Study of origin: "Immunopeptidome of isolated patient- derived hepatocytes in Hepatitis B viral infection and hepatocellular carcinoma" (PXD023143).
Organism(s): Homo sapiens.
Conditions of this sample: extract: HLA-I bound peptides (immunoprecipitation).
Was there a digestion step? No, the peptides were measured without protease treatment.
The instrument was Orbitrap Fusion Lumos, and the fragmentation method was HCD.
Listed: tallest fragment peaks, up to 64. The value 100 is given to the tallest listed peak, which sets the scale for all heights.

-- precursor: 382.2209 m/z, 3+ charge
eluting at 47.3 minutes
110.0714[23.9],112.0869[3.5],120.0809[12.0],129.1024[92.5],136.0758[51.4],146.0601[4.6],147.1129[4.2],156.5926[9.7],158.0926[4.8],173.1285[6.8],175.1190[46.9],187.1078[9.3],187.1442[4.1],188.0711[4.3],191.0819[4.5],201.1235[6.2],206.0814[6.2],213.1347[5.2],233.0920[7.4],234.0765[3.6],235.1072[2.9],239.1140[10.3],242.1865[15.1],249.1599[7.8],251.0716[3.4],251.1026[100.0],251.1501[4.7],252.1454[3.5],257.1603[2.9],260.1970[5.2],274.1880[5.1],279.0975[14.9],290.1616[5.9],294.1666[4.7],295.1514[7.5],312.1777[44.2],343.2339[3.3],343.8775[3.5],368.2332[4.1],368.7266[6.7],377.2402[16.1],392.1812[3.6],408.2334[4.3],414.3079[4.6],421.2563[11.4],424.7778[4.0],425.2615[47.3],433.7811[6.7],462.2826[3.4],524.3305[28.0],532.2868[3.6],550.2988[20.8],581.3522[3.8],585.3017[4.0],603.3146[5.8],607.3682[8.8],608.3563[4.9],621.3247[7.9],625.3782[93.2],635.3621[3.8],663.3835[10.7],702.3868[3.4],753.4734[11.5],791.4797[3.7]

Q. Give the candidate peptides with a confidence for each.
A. DYLKTVLHR
Confidence in the match: confident, 99%

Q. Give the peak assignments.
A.
251.1026: a2
625.3782: y5
136.0758: imm(Y)
425.2615: y3
175.1190: y1
312.1777: y2
524.3305: y4
110.0714: imm(H)
377.2402: y6(2+)
242.1865: int. LK
279.0975: b2
753.4734: y6
156.5926: y2(2+)
607.3682: y5-18
621.3247: b5
295.1514: y2-17
173.1285: int. TV-28
368.7266: y6-17(2+)
433.7811: y7(2+)
201.1235: int. TV
603.3146: b5-18
213.1347: y3(2+)
608.3563: y5-17
158.0926: y1-17
294.1666: y2-18
251.1501: int. LH
408.2334: y3-17
368.2332: y6-18(2+)
424.7778: y7-18(2+)
392.1812: b3
112.0869: imm(R-17)
343.8775: y8(3+)
702.3868: b6-18
343.2339: int. LKT